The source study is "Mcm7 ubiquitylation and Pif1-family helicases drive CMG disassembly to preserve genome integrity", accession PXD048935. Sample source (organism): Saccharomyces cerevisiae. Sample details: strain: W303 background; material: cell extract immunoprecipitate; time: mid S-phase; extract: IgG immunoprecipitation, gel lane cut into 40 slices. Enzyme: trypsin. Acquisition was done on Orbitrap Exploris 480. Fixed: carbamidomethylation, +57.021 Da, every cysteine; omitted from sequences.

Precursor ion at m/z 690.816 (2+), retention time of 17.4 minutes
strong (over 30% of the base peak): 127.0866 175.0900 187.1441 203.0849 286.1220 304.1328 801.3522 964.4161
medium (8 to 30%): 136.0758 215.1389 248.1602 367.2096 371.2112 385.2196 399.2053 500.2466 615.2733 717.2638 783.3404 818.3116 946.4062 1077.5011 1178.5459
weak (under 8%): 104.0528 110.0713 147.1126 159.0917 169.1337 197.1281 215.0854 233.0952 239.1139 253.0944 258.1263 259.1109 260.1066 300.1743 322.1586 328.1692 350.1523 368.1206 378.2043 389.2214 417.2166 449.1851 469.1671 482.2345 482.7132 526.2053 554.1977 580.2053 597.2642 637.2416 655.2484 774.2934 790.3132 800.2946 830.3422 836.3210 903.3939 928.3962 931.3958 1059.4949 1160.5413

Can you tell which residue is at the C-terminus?
It is lysine (K).

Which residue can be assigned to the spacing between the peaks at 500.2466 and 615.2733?
For a gap of 115.0267, the match is aspartate (D), with residue mass 115.0269.

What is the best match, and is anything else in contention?
AMTIYWDDHTK
How sure: 99%

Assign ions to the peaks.
104.0528 immonium M, 110.0713 immonium H, 136.0758 immonium Y, 147.1126 y1, 159.0917 immonium W, 175.0900 a2, 187.1441 TI-28 internal, 197.1281 TI-18 internal, 203.0849 b2, 215.0854 MT-18 internal, 215.1389 TI internal, 233.0952 MT internal, 239.1139 HT internal, 248.1602 y2, 253.0944 DH internal, 286.1220 b3-18, 304.1328 b3, 350.1523 YW internal, 367.2096 y3-18, 368.1206 DDH internal, 378.2043 TIY internal, 385.2196 y3, 389.2214 a4, 399.2053 b4-18, 417.2166 b4, 469.1671 DDHT internal, 482.2345 y4-18, 482.7132 y7^2+, 500.2466 y4, 554.1977 WDDH internal, 580.2053 YWDD internal, 597.2642 y5-18, 615.2733 y5, 783.3404 y6-18, 801.3522 y6, 946.4062 y7-18, 964.4161 y7, 1059.4949 y8-18, 1077.5011 y8, 1160.5413 y9-18, 1178.5459 y9